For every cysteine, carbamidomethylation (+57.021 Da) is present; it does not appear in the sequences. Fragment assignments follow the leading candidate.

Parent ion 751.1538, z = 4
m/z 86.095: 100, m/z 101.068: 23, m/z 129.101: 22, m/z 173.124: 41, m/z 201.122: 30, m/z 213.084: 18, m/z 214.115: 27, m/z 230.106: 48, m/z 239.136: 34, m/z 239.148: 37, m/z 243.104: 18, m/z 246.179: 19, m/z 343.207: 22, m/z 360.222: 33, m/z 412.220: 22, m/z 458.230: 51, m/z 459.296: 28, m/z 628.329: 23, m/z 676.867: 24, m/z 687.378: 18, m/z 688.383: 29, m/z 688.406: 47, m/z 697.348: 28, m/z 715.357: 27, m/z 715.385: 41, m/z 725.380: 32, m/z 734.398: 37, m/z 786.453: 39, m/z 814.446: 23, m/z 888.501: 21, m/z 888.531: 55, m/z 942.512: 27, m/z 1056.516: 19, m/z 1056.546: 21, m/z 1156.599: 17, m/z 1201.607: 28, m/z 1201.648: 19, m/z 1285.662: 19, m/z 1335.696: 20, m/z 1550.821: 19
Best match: no reliable match

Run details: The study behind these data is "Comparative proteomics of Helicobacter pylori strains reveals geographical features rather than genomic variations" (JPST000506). Sample conditions: organism: Helicobacter pylori. The proteins had been digested by trypsin.